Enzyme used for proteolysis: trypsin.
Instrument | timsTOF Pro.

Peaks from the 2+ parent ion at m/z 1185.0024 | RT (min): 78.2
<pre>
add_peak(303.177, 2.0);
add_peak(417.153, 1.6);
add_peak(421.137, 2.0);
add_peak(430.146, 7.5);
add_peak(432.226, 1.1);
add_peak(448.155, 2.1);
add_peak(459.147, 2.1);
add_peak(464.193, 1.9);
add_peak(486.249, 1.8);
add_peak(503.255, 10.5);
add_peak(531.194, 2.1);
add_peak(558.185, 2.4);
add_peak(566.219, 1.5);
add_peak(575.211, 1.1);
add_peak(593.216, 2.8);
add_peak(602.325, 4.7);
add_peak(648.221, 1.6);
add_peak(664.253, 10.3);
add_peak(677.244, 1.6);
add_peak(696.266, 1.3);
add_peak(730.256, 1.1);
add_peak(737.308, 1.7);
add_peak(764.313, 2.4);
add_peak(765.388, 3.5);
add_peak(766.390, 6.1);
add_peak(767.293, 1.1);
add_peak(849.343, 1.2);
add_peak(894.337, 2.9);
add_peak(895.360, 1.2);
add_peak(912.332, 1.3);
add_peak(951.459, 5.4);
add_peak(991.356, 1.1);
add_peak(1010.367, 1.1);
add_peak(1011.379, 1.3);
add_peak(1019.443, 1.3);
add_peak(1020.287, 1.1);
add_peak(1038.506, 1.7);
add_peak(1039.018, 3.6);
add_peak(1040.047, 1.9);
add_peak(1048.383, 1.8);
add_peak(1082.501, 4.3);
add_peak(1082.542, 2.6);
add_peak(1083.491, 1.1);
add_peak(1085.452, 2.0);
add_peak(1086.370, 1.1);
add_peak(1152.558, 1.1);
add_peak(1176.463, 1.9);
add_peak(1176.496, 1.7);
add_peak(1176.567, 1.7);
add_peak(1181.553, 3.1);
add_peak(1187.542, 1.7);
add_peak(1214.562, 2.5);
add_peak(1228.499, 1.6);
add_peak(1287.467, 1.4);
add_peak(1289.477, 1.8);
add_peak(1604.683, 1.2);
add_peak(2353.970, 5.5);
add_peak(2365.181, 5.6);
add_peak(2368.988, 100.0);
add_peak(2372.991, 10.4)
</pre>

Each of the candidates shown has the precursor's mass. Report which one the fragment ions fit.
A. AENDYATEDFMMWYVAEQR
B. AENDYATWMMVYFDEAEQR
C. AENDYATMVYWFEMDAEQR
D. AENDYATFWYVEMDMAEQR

Best fit: A
The b and y ions that match come to 12 for A, 6 for B, 6 for C and 6 for D.

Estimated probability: 99%
Marked peaks:
y2: 303.177
y3: 432.226
y4: 503.255
b5-H2O: 575.211
b5: 593.216
y5: 602.325
b6: 664.253
y6: 765.388
b8: 894.337
y7: 951.459
b9-H2O: 991.356
y8: 1082.501
precursor-NH3 2+: 1176.496
b11: 1287.467
y12: 1604.683